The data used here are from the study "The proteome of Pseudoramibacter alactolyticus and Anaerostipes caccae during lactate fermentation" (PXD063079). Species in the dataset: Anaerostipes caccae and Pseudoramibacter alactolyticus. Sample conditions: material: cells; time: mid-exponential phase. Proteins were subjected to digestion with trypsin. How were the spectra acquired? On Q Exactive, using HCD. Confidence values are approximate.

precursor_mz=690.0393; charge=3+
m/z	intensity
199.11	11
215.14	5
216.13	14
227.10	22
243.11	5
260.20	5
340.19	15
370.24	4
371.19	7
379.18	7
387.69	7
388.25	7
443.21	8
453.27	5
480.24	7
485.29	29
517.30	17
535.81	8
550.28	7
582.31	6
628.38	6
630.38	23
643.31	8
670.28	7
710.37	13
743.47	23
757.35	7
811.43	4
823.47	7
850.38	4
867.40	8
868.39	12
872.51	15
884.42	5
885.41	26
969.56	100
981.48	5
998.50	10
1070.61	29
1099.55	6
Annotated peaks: 260.20 y2 | 388.25 y3 | 517.30 y4 | 630.38 y5 | 743.47 y6 | 872.51 y7 | 969.56 y8 | 485.29 y8++ | 1070.61 y9 | 535.81 y9++ | 216.13 b2 | 480.24 b4 | 643.31 b5 | 757.35 b6 | 379.18 b6++ | 885.41 b7 | 443.21 b7++ | 998.50 b8 | 1099.55 b9 | 550.28 b9++ | 370.24 y3-H2O | 199.11 b2-NH3 | 867.40 b7-H2O | 868.39 b7-NH3 | 981.48 b8-NH3 | 215.14 int(IT) | 227.10 int(PE) | 243.11 int(NQ) | 340.19 int(PEI) | 371.19 int(IEQ) | 453.27 int(PEII) | 582.31 int(PEIIE) | 710.37 int(PEIIEQ)
Suggested sequence: SKYTYNQITPEIIEQLK
Certainty: secure
PTMs: none; Monoisotopic mass: 2067.0888 Da; Mass error: +3.5 ppm; Bond coverage: 13 of 16; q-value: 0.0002; Source protein: Putative glycolate oxidase, subunit GlcD (HMP0721_1530, E6MHP5); Organism: Pseudoramibacter alactolyticus; Order not fixed by the main ion series: S1-K2, Y3-T4, L16-K17